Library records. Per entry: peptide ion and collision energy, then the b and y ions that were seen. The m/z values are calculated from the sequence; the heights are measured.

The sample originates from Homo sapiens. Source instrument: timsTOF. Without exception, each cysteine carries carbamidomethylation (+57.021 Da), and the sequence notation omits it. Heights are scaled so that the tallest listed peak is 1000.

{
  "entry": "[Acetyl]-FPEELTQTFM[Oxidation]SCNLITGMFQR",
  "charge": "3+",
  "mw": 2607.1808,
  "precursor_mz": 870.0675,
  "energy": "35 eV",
  "productMz": [1239.597, 965.524, 852.440, 739.356, 638.308, 581.286, 450.246, 303.178],
  "intensity": [168, 525, 839, 1000, 723, 562, 350, 643],
  "annotation": ["y10", "y8", "y7", "y6", "y5", "y4", "y3", "y2"]
}

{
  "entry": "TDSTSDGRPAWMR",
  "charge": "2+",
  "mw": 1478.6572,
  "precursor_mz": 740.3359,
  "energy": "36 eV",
  "productMz": [820.343, 660.329, 607.221, 492.239, 405.162],
  "intensity": [718, 1000, 874, 466, 466],
  "annotation": ["b8", "y5", "b6", "y3", "b4"]
}

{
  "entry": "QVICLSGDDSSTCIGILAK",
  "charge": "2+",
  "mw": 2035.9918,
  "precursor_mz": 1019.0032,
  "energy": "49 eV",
  "productMz": [1536.667, 1423.673, 1336.641, 1164.593, 1049.566, 962.534, 875.502, 873.413, 774.454, 758.387, 701.365, 614.424, 614.333, 501.340, 501.249, 444.318, 341.218, 331.234, 228.134],
  "intensity": [699, 252, 317, 73, 537, 106, 504, 602, 593, 439, 244, 667, 659, 1000, 545, 276, 423, 374, 463],
  "annotation": ["b14", "y14", "y13", "y11", "y10", "y9", "y8", "b8", "y7", "b7", "b6", "y6", "b5", "y5", "b4", "y4", "b3", "y3", "b2"]
}

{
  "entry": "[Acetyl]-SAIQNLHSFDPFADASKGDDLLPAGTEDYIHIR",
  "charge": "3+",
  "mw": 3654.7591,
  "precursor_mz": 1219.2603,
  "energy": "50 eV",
  "productMz": [1425.683, 1384.722, 1271.638, 1155.543, 1036.026, 893.448, 816.436, 806.416, 701.409, 692.865, 669.357, 314.171],
  "intensity": [866, 1000, 351, 505, 536, 485, 495, 649, 361, 464, 381, 320],
  "annotation": ["y26²⁺", "y12", "y11", "b10", "y19²⁺", "b8", "y6", "b7", "y5", "y12²⁺", "b6", "b3"]
}

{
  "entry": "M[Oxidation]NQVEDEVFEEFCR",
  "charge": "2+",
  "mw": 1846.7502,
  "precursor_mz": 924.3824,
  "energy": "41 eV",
  "productMz": [1458.621, 1359.552, 1237.504, 1230.510, 1115.483, 1108.462, 986.440, 961.393, 887.372, 862.325, 740.303, 733.282, 618.255, 611.261, 489.213, 482.218, 390.144, 262.086],
  "intensity": [366, 489, 809, 221, 466, 351, 183, 336, 664, 275, 458, 939, 405, 832, 519, 366, 1000, 466],
  "annotation": ["y11", "y10", "b10", "y9", "y8", "b9", "y7", "b8", "y6", "b7", "y5", "b6", "b5", "y4", "b4", "y3", "b3", "b2"]
}

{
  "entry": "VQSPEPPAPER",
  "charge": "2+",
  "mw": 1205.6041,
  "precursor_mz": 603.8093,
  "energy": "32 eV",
  "productMz": [979.484, 903.457, 892.452, 795.400, 735.367, 666.357, 569.304, 472.251, 315.166],
  "intensity": [573, 171, 199, 232, 244, 1000, 281, 329, 114],
  "annotation": ["y9", "b9", "y8", "y7", "b7", "y6", "y5", "y4", "b3"]
}

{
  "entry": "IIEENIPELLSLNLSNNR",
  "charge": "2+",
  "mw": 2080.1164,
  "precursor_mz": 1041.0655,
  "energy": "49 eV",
  "productMz": [1369.743, 1272.691, 1164.651, 1143.648, 1030.564, 917.480, 830.448, 809.440, 717.364, 712.388, 603.321, 599.304, 490.237, 485.261, 403.205, 356.218, 289.162],
  "intensity": [166, 158, 79, 273, 367, 518, 410, 468, 813, 532, 669, 964, 626, 273, 1000, 374, 453],
  "annotation": ["y12", "y11", "b10", "y10", "y9", "y8", "y7", "b7", "y6", "b6", "y5", "b5", "y4", "b4", "y3", "b3", "y2"]
}

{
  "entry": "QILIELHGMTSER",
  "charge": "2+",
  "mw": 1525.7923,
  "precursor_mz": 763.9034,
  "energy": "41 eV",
  "productMz": [1285.657, 1059.489, 930.446, 817.362, 680.303, 492.241, 391.194, 355.234],
  "intensity": [579, 451, 843, 588, 627, 1000, 412, 618],
  "annotation": ["y11", "y9", "y8", "y7", "y6", "y4", "y3", "b3"]
}

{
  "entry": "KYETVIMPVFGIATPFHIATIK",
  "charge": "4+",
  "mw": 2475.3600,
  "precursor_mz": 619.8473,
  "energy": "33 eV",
  "productMz": [1268.736, 1211.715, 1098.631, 1028.587, 1027.594, 926.546, 865.449, 806.466, 734.408, 708.406, 634.872, 621.324, 522.256, 514.300, 432.282, 415.250],
  "intensity": [126, 120, 262, 147, 220, 220, 115, 251, 241, 529, 325, 466, 461, 1000, 372, 330],
  "annotation": ["y12", "y11", "y10", "y19²⁺", "y9", "y8", "b7", "y15²⁺", "b6", "y13²⁺", "y12²⁺", "b5", "b4", "y9²⁺", "y4", "y7²⁺"]
}

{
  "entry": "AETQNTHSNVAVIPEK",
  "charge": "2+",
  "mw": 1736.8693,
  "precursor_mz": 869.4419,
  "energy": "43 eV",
  "productMz": [1365.676, 1252.592, 1153.523, 1093.600, 1082.486, 956.541, 869.375, 782.343, 656.398, 645.284, 486.292, 430.193, 373.208, 302.135],
  "intensity": [306, 288, 288, 324, 432, 496, 1000, 631, 766, 793, 595, 450, 559, 892],
  "annotation": ["b13", "b12", "b11", "y10", "b10", "y9", "b8", "b7", "y6", "b6", "y4", "b4", "y3", "b3"]
}